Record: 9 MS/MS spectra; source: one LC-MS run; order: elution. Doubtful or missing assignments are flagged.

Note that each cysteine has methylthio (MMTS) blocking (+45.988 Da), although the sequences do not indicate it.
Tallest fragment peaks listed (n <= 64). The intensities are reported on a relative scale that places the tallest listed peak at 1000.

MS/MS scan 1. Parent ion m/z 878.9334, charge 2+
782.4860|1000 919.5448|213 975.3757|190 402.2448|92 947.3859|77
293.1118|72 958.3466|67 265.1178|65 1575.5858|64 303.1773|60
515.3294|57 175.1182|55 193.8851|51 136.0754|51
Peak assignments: y(1) +R (175.12), y(3) +GA (303.18), y(4) +V (402.24), y(5) +I (515.33), y(8) +PVA (782.49), y(9) +H (919.54), b(2) +YE (293.11), b(8) (975.38), b(8)-NH3 (958.35), a(2) (265.12), a(8) (947.39), imm. Y (136.08)
Candidate sequences:
#1 YEDQSTNHPVAIVGAR, probable, 90%
Modifications: none; Calculated mass: 1755.8540 Da; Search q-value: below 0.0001; Observed mass: 1755.852 Da

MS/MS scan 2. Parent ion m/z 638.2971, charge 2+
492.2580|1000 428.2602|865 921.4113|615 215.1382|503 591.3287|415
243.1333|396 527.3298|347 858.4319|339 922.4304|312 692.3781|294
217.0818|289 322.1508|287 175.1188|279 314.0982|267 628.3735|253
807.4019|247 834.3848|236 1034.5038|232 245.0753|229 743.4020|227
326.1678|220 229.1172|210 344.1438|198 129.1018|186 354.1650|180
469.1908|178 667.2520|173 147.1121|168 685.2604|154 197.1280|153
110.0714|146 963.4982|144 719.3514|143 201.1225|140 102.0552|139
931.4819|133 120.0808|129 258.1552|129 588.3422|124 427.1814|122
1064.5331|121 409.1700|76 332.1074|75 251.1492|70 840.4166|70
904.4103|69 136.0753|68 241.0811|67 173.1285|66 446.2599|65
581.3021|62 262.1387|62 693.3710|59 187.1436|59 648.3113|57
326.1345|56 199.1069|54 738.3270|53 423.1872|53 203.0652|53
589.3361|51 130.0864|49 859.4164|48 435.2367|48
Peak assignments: y(1) +R (175.12), y(2) +M[Oxidation] (322.15), y(3) +I (435.24), y(4) +G (492.26), y(5) +V (591.33), y(6) +T (692.38), y(7) +D (807.40), y(8) +D (922.43), b(2) +[Gln->pyro-Glu]-QE (241.08), b(3) +I (354.17), b(4) +D (469.19), b(6) +DT (685.26), y(2)-CH4SO (258.16), y(4)-CH4SO (428.26), y(5)-CH4SO (527.33), y(6)-CH4SO (628.37), y(7)-CH4SO (743.40), y(8)-CH4SO (858.43), y(8)-H2O (904.41), b(6)-H2O (667.25), a(3) (326.17), int. DDT-H2O (314.10), int. DDT (332.11), int. IDD (344.14), imm. E (102.06)
Candidate sequences:
#1 [Gln->pyro-Glu]-QEIDDTVGIM[Oxidation]R, secure, 99%
Modifications: cyclisation to pyroglutamate on the N-terminus and oxidation on M10; Calculated mass: 1274.5813 Da; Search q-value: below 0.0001; Observed mass: 1274.580 Da

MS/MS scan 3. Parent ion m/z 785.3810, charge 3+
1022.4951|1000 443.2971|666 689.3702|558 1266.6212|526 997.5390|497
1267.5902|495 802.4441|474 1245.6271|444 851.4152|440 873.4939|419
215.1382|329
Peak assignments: y(9) (851.42), y(12) +GGG (1022.50), b(5) (689.37), b(6) +L (802.44), b(7) +A (873.49), b(11) (1245.63)
Candidate sequences:
#1 YRQQLLADEAGSGGGGGSGFEVAK, probable, 90%
Modifications: none; Calculated mass: 2353.1299 Da; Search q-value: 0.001; Observed mass: 2353.121 Da

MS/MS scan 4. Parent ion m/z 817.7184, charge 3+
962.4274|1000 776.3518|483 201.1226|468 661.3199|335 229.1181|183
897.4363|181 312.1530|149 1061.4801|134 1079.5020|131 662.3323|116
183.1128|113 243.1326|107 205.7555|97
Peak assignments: y(6) (661.32), y(7) +D (776.35), y(8) +W (962.43), y(9) +V (1061.48), b(2) +EV (229.12), b(3)-H2O (312.15), a(2) (201.12)
Candidate sequences:
#1 EVTVDGDKVATM[Oxidation]QVWDTAGQER, uncertain, 60%
Observed mass: 2450.133 Da

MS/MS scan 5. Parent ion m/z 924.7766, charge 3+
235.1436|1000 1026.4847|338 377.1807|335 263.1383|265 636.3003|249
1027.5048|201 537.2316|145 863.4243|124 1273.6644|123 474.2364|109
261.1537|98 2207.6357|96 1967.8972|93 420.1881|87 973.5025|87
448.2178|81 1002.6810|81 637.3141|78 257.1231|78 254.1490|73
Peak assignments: y(2) +NK (261.15), y(4) +M[Oxidation]E (537.23), y(5) +V (636.30), y(7) +NI (863.42), y(8) +Y (1026.48), y(17) (1967.90), b(2) +YV (263.14), b(3) +N (377.18), b(4) +A (448.22), b(10) (973.50), a(2) (235.14), int. NAA (257.12), int. NIVM[Oxidation] (474.24)
Candidate sequences:
#1 YVNAATGKPAPM[Oxidation]ISDDVYNIVM[Oxidation]ENK, probable, 90%
Modifications: oxidation on M12 and oxidation on M22; Calculated mass: 2771.3146 Da; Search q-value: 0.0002; Observed mass: 2771.308 Da

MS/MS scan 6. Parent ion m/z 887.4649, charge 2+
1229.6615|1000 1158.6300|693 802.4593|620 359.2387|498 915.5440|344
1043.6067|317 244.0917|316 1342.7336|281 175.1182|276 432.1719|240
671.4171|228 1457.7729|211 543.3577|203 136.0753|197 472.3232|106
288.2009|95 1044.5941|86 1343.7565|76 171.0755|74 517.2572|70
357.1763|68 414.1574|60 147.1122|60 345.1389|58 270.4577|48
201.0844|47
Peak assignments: y(1) +R (175.12), y(2) +I (288.20), y(3) +A (359.24), y(4) +I (472.32), y(5) +A (543.36), y(6) +Q (671.42), y(7) +M (802.46), y(8) +L (915.54), y(9) +Q (1043.61), y(10) +D (1158.63), y(11) +A (1229.66), y(12) +L (1342.73), y(13) +D (1457.77), b(4) (432.17), b(2)-H2O (171.08), b(4)-H2O (414.16), int. QD (244.09), int. TQD (345.14), int. QDL (357.18)
Candidate sequences:
#1 STQDLADQLMQAIAIR, secure, 99%
Modifications: none; Calculated mass: 1772.9091 Da; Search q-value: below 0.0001; Observed mass: 1772.915 Da

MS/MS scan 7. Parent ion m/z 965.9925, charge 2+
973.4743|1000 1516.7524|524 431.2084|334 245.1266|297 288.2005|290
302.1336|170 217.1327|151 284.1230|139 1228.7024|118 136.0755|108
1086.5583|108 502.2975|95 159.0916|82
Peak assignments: y(2) +IR (288.20), y(4) +VD (502.30), y(8) (973.47), y(9) +L (1086.56), y(12) +PFW (1516.75), b(3) +VDS (302.13), b(3)-H2O (284.12), int. PF-CO (217.13), int. PF (245.13), int. PFW (431.21), imm. W (159.09)
Candidate sequences:
#1 VDSIPFWLPQMDVDIR, probable, 90%
Modifications: none; Calculated mass: 1929.9659 Da; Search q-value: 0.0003; Observed mass: 1929.970 Da

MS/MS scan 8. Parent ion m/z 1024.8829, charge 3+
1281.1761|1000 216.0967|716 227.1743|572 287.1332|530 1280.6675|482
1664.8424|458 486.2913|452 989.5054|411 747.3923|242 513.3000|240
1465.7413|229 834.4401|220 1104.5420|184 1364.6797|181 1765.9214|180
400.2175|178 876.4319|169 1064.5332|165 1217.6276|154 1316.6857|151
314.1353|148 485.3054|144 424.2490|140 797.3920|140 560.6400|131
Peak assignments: y(4) (486.29), y(7) +SSS (747.39), y(8) +E (876.43), y(9) +L (989.51), y(10) +D (1104.54), y(11) +I (1217.63), y(12) +F (1364.68), y(13) +T (1465.74), y(15) +AK (1664.84), y(23)++ (1280.67), b(2) +IL (227.17), b(5) +SQA (513.30), b(4)-H2O (424.25), a(5) (485.31), int. SQ (216.10), int. SQA (287.13), int. PSE (314.14), int. LSQA (400.22), y(23)++ 13C (1281.18)
Candidate sequences:
#1 ILSQAPSELELQVAKTFIDLESSSPELK, probable, 90%
Modifications: none; Calculated mass: 3071.6278 Da; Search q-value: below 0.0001; Observed mass: 3071.627 Da

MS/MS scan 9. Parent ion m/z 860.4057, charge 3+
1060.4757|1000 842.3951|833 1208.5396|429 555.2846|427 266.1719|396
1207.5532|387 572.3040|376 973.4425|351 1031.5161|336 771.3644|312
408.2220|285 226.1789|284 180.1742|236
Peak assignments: y(3) +FNK (408.22), y(4) +F (555.28), y(6) +TD (771.36), y(7) +A (842.40), y(8) +M (973.44), y(9) +S (1060.48), y(10) +F (1207.55), b(6) (572.30), b(11) (1031.52)
Candidate sequences:
#1 SGLSNIVGTDSNNLFSMATDFFNK, probable, 90%
Modifications: none; Calculated mass: 2578.2010 Da; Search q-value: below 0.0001; Observed mass: 2578.195 Da

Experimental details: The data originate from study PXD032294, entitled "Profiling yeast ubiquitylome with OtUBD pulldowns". The sample under study is from Saccharomyces cerevisiae. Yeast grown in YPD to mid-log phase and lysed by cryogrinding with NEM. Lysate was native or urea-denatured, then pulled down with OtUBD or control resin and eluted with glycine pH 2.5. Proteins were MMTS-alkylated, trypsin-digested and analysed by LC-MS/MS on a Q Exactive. Sample details: material: whole cell lysate, affinity pulldown eluate; medium: YPD; time: mid-exponential phase. Proteins were digested with trypsin. These spectra were measured on Q Exactive.